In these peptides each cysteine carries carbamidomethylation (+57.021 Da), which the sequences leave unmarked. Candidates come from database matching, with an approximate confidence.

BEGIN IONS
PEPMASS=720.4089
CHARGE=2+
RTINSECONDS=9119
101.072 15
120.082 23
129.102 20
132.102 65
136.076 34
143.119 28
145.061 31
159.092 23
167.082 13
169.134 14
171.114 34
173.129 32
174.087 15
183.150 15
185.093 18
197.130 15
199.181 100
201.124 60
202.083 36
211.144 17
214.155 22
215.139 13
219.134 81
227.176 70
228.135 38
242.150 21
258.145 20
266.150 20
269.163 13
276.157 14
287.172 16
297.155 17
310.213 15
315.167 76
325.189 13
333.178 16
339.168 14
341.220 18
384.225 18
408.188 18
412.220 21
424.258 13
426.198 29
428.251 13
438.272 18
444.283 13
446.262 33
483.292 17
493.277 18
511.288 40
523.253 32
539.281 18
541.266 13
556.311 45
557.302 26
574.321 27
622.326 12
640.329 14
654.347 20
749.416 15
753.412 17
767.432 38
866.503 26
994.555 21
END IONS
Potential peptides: {"LLESGGPLVQLGGSL": 0.99}
Monoisotopic mass: 1438.8031 Da
Explained intensity: 64%
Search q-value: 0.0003
Neutral mass: 1438.803 Da
Order not shown by the fragments: E3-P7
Identified fragments: y1+ = 132.10; y2+ = 219.13; y3+ = 276.16; y4+ = 333.18; y5+ = 446.26; y6+ = 574.32; b2+ = 227.18; b7+ = 654.35; b8+ = 767.43; b9+ = 866.50; b10+ = 994.56; y2-H2O+ = 201.12; y3-H2O+ = 258.15; y4-H2O+ = 315.17; y5-H2O+ = 428.25; y6-H2O+ = 556.31; b6-H2O+ = 539.28; b8-H2O+ = 749.42; a2+ = 199.18; int. LG-CO = 143.12; int. SG = 145.06; int. LG = 171.11; int. PL-CO = 183.15; int. SGG = 202.08; int. PL = 211.14; int. QL-CO = 214.16; int. VQ = 228.14; int. QL = 242.15; int. PLV = 310.21; int. GGPL = 325.19; int. LVQ = 341.22; int. PLVQ = 438.27; imm Q = 101.07

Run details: Digestion was done with trypsin. The spectra come from Q Exactive HF, and fragmentation was by HCD.